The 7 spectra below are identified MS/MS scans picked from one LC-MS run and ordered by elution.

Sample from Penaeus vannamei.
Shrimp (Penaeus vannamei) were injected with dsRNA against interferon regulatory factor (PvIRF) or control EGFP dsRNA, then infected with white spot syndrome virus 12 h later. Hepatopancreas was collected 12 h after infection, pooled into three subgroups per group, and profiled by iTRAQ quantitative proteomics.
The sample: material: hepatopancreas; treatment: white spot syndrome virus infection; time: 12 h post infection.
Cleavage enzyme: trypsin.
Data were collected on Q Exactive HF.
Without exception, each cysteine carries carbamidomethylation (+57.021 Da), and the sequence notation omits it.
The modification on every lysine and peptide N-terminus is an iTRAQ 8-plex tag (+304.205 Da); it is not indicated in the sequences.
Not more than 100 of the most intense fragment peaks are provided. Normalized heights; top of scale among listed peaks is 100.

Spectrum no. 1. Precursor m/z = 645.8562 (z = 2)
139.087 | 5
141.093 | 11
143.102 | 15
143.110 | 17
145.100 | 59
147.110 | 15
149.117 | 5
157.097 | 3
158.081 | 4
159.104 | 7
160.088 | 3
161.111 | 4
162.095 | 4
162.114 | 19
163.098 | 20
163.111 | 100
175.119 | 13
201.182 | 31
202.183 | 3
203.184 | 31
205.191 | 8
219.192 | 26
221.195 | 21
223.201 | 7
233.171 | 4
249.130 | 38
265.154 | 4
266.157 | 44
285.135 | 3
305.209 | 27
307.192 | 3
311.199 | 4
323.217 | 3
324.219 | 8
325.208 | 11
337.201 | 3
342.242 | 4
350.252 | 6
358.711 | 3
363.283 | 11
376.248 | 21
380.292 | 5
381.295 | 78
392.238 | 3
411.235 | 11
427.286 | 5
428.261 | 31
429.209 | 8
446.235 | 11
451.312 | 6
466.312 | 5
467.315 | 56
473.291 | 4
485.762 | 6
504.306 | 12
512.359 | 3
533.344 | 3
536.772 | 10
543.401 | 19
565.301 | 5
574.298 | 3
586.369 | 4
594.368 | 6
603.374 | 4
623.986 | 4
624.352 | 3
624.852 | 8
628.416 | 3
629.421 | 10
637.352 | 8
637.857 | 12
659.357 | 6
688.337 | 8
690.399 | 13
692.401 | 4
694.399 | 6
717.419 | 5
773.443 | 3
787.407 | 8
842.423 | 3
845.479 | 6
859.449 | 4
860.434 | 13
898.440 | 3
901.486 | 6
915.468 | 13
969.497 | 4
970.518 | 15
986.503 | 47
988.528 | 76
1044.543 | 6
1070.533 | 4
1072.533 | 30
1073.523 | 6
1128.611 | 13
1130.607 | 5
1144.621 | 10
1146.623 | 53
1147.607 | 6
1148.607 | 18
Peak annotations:
mz,ion
175.119,y1 +R
446.235,y4 +PSS
574.298,y5 +Q
688.337,y6 +N
787.407,y7 +V
915.468,y8 +Q
376.248,b1 +A
504.306,b2 +Q
603.374,b3 +V
717.419,b4 +N
845.479,b5 +Q
429.209,y4-NH3
898.440,y8-NH3
637.352,precursor-NH3++
637.857,precursor-NH3++ isotope
Sequence: AQVNQPSSR
How sure: 90%
Calculated mass: 1289.6995 Da | Explained intensity: 10% | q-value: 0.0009 | From protein: Sodium/hydrogen exchanger (C7M84_008645, A0A3R7MCM4) | Position in protein: 44-52

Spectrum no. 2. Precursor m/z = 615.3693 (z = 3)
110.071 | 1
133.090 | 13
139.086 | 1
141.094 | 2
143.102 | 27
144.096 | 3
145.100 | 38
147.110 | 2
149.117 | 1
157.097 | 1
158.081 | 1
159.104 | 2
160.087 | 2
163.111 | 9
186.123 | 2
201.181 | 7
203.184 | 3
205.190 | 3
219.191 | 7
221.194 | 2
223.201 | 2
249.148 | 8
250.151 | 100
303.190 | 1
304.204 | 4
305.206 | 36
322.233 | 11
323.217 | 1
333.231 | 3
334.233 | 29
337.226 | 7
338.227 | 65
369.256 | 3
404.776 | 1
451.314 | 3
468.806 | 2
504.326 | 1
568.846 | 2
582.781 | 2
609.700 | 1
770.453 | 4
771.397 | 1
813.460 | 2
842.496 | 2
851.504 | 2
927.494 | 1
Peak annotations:
mz,ion
451.314,y1 +K
369.256,b1++ +K
404.776,b2++ +A
468.806,b3++ +Q
504.326,b4++ +A
568.846,b5++ +E
609.700,precursor-NH3+++
Sequence: KAQAEQEK
How sure: 90%
Calculated mass: 1843.0931 Da | Explained intensity: 3% | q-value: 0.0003

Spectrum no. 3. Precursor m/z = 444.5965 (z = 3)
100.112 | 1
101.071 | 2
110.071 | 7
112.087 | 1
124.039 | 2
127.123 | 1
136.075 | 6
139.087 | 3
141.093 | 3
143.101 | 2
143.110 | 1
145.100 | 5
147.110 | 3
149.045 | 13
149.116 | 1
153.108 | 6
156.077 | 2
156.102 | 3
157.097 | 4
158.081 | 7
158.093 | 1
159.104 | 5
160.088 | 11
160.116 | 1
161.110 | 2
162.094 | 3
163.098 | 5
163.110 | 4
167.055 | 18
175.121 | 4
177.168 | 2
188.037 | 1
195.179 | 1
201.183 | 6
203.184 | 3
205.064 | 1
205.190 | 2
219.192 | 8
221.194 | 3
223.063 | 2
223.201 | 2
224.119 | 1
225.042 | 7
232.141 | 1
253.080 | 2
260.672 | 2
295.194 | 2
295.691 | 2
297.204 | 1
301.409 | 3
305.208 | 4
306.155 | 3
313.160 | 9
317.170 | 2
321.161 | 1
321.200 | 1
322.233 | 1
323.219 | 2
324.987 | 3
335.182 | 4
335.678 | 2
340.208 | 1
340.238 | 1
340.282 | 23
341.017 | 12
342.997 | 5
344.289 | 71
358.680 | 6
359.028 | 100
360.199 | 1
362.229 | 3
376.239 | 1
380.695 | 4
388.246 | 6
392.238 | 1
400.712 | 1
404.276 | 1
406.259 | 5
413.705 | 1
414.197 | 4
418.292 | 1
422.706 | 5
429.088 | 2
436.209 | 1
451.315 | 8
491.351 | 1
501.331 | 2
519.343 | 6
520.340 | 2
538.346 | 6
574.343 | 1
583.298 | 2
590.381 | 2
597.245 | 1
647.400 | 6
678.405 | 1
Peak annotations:
mz,ion
451.315,y1 +K
538.346,y2 +S
406.259,b1 +T
519.343,b2 +L
590.381,b3 +A
647.400,b4 +G
520.340,y2-H2O
260.672,y2-H2O++
678.405,y4-CH4SO
501.331,b2-H2O
491.351,a2
Sequence: TLAGM[Oxidation]SK
How sure: 90%
Calculated mass: 1330.7740 Da | Explained intensity: 8% | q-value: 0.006 | From protein: Protein disulfide-isomerase (PDI, C0JBY4) | Position in protein: 464-470

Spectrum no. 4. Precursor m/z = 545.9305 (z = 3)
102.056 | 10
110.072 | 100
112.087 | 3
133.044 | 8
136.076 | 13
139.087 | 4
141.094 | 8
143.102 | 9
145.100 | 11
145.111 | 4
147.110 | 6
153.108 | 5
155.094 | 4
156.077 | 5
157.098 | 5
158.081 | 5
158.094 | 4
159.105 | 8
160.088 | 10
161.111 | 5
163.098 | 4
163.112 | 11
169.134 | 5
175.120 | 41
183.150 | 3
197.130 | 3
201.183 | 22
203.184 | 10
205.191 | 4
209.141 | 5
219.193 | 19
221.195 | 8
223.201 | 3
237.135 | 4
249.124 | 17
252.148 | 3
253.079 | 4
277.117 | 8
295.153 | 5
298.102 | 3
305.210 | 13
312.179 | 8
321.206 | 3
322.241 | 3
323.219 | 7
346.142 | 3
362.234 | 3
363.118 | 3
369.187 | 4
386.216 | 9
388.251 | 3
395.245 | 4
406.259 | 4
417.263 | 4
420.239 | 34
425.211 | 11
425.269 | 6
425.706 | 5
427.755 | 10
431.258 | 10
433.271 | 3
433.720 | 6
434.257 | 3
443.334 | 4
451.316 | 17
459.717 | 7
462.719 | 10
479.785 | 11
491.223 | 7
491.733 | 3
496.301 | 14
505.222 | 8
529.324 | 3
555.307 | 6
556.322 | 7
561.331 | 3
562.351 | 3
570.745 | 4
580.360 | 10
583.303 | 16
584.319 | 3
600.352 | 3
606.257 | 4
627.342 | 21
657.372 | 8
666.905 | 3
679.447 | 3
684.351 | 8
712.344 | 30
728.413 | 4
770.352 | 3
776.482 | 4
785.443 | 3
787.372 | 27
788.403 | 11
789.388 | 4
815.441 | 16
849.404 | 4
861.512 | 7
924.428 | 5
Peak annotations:
mz,ion
175.120,y1 +R
312.179,y2 +H
425.269,y3 +L
496.301,y4 +A
627.342,y5 +M
787.372,y6 +C
924.428,y7 +H
462.719,y7++
420.239,b1 +D
583.303,b2 +Y
712.344,b3 +E
849.404,b4 +H
425.211,b4++
505.222,b5++ +C
570.745,b6++ +M
606.257,b7++ +A
158.094,y1-NH3
295.153,y2-NH3
770.352,y6-NH3
555.307,a2
684.351,a3
363.118,internal CMA
102.056,immonium E
110.072,immonium H
112.087,immonium R-NH3
133.044,immonium C(cam)
136.076,immonium Y
Sequence: DYEHCMALHR
How sure: 99%
Calculated mass: 1634.7600 Da | Explained intensity: 46% | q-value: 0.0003

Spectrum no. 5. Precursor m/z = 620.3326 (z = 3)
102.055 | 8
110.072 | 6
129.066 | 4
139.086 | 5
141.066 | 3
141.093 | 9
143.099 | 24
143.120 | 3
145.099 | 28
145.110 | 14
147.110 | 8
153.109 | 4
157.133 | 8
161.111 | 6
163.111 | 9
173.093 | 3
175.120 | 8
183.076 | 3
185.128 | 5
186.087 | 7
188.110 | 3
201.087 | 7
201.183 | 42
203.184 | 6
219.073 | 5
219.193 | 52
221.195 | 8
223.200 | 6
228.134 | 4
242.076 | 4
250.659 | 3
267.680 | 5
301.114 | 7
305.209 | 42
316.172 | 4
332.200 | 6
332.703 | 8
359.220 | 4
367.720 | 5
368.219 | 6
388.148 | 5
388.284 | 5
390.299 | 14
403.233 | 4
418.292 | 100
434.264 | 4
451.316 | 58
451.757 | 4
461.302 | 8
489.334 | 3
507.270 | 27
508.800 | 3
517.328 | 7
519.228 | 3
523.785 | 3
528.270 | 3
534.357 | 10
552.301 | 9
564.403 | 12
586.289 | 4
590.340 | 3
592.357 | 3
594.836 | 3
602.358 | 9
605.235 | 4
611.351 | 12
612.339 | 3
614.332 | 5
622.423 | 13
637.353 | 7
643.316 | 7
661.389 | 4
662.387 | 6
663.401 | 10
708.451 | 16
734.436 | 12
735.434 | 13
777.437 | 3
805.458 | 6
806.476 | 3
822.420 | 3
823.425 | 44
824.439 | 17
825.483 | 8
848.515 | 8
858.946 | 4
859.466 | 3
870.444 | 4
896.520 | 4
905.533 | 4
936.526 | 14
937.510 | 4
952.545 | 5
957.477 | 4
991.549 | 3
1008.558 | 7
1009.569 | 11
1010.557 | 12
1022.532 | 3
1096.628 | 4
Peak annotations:
mz,ion
175.120,y1 +R
586.289,y5
643.316,y6 +G
870.444,y9 +GGL
957.477,y10 +S
805.458,b5
403.233,b5++
451.757,b6++ +P
523.785,b8++ +SG
552.301,b9++ +G
637.353,b11++ +LG
614.332,precursor-H2O+++
102.055,immonium E
Sequence: RGMVGPSGGLGPQGER
How sure: 90%
Calculated mass: 1857.9786 Da | Explained intensity: 7% | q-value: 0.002

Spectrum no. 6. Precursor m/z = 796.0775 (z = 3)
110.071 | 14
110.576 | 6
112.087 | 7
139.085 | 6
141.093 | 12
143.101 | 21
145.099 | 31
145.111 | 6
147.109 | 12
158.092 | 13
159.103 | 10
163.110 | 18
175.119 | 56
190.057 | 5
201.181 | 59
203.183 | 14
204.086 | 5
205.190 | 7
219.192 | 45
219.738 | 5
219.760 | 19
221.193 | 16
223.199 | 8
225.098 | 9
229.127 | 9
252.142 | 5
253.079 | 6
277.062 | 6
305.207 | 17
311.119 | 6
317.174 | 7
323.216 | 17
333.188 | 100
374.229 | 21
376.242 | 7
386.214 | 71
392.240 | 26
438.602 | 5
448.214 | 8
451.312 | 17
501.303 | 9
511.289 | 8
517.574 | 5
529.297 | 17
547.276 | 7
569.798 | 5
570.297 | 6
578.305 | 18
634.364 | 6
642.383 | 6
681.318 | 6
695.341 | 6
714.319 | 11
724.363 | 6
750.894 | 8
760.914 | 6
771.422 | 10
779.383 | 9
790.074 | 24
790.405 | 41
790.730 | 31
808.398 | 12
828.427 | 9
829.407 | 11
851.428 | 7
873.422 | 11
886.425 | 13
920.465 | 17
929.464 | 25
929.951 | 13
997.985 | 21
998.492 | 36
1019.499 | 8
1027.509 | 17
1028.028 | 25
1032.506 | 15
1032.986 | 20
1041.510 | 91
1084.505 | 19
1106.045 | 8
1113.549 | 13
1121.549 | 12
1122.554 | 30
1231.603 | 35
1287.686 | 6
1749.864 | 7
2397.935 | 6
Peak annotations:
mz,ion
175.119,y1 +R
333.188,y3 +SA
448.214,y4 +D
547.276,y5 +V
829.407,y8 +PGQ
886.425,y9 +G
1231.603,y12 +PTF
808.398,y15++ +NNR
929.464,y17++ +LE
997.985,y18++ +H
392.240,b1 +S
529.297,b2 +H
642.383,b3 +L
771.422,b4 +E
386.214,b4++
578.305,b7++ +NNR
750.894,b10++ +PTF
920.465,b14++
1027.509,b16++ +VD
158.092,y1-NH3
229.127,y2-NH3
511.289,b2-H2O
569.798,b7-NH3++
501.303,a2
790.074,precursor-H2O+++
790.405,precursor-NH3+++
110.071,immonium H
112.087,immonium R-NH3
570.297,b7-NH3++ isotope
998.492,y18++ isotope
Sequence: SHLENNRPTFGPGQVDSAR
How sure: 99%
Calculated mass: 2385.2092 Da | Explained intensity: 44% | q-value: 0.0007 | From protein: 26S proteasome non-ATPase regulatory subunit 2 (C7M84_001761, A0A3R7N7T1) | Position in protein: 336-354

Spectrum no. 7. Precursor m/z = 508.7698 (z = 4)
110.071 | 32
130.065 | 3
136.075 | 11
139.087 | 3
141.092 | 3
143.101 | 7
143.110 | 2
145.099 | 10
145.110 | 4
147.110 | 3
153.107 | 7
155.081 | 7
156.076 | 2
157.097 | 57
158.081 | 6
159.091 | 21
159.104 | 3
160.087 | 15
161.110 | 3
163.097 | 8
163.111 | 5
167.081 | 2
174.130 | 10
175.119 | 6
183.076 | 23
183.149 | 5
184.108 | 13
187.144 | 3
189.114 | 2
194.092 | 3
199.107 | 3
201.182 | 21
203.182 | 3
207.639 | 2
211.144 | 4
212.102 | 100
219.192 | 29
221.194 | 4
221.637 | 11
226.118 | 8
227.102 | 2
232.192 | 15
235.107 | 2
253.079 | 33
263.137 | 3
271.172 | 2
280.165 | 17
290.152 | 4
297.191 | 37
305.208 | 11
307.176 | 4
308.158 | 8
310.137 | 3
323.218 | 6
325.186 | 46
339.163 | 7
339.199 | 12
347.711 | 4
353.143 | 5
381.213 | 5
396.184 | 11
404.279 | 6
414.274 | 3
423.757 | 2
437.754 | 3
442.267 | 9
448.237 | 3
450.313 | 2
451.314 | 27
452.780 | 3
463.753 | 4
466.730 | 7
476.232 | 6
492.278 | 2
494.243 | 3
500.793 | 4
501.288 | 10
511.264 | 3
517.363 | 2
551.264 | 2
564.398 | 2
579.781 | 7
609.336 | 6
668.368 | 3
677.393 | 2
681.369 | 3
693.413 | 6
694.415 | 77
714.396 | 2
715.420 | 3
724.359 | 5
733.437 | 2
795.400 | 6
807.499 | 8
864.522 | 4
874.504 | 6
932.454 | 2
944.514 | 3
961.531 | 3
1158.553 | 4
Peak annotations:
mz,ion
175.119,y1 +R
609.336,y5
724.359,y6 +D
795.400,y7 +A
932.454,y8 +H
466.730,y8++
1158.553,y10 +PE
579.781,y10++
442.267,b1 +H
221.637,b1++
271.172,b2++ +V
381.213,b4++ +YG
874.504,b5 +I
437.754,b5++
414.274,a1
110.071,immonium H
136.075,immonium Y
Sequence: HVYGIPEHADSFSLR
How sure: 90%
Calculated mass: 2031.0481 Da | Explained intensity: 13% | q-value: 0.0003 | From protein: Glucosidase II subunit alpha (C7M84_001073, A0A3R7PRD0) | Position in protein: 229-243